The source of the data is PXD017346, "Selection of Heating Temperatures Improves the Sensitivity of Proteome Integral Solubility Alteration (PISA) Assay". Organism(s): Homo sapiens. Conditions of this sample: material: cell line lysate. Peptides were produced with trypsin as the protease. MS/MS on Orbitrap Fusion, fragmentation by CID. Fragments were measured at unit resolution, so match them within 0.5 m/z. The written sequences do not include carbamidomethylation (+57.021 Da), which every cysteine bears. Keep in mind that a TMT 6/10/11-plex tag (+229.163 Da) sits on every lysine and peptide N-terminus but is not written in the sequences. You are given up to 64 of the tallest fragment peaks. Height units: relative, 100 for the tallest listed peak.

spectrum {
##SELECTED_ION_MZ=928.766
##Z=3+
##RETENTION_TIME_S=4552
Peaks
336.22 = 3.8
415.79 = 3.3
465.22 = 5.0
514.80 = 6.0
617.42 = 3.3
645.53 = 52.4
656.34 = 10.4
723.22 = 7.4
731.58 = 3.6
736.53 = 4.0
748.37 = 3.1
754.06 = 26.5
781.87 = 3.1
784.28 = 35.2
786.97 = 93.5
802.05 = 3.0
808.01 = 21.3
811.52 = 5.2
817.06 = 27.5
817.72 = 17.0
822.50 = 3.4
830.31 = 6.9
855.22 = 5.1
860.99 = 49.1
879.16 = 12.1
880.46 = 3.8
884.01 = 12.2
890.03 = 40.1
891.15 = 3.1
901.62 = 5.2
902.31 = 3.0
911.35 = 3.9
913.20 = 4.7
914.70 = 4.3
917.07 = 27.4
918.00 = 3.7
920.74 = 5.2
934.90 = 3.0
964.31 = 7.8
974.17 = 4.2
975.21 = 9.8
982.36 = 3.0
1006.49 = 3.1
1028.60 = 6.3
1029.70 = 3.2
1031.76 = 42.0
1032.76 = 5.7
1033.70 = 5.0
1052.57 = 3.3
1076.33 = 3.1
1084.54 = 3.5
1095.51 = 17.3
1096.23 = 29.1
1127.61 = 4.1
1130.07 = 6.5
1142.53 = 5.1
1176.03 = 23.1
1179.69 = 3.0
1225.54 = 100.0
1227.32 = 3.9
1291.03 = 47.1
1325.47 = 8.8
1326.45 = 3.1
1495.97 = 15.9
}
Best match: DTAQQGVVNFPYDDFIQCVMSV + a sodium ion in place of a proton (+21.982 Da) (site open)
Posterior probability: 40%
Next best: something else [60%]
Interpreted peaks: y3 = 336.22; a4 = 617.42; b4 or b10^2 = 645.53; y6 = 723.22; b6 = 830.31; b15^2 = 975.21; b8 = 1028.60; b8 isotope = 1029.70; b16^2 = 1031.76; b17^2 = 1095.51; b9 = 1142.53; b18^2 = 1176.03; b19^2 = 1225.54; b20^2 = 1291.03; b21-H2O^2 = 1325.47